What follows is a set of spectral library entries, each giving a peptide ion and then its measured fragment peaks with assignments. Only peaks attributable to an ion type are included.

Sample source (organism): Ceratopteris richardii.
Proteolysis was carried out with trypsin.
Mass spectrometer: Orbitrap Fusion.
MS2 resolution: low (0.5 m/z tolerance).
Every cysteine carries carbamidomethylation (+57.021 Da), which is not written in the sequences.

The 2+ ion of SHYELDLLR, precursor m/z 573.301
225.08 : 18 (b2)
388.13 : 9 (b3)
401.27 : 8 (y3)
517.09 : 8 (b4)
529.92 : 10 (y8++)
564.09 : 100 (p-H2O++)
629.32 : 5 (y5)
630.36 : 6 (b5)
745.35 : 6 (b6)
758.52 : 18 (y6)
759.59 : 7 (y6 isotope)
921.46 : 49 (y7)
922.47 : 25 (y7 isotope)
Assignment confidence: 99%